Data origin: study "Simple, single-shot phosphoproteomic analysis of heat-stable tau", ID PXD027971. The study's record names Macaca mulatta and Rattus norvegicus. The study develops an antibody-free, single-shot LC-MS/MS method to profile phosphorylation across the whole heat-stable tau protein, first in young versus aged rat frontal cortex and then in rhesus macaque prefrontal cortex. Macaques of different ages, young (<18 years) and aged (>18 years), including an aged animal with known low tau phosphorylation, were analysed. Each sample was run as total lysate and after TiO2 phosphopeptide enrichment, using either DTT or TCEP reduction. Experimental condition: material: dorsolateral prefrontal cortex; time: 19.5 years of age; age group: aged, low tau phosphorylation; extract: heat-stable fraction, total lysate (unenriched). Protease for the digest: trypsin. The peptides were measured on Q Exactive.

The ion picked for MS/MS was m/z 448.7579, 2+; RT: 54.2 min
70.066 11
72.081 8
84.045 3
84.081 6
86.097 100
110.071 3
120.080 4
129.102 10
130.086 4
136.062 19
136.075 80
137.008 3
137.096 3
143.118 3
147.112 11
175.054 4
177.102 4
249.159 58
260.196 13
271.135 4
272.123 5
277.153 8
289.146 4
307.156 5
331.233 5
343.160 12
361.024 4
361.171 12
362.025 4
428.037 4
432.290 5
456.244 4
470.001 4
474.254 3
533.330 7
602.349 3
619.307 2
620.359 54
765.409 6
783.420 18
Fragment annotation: 84.081 (Imm-K-17); 86.097 (Imm-L/I); 129.102 (y1-18); 130.086 (y1-17); 136.075 (Imm-Y); 147.112 (y1); 249.159 (a2); 260.196 (y2); 277.153 (b2); 331.233 (y3); 361.171 (int STTA); 533.330 (y5); 602.349 (y6-18); 619.307 (b6-18); 620.359 (y6); 765.409 (y7-18); 783.420 (y7)
Candidate peptides: {"LYSTTALK": "almost certain, 99%"}
Calculated monoisotopic mass: 895.5015 Da | Explained intensity: 76% | Bonds covered: 6 of 7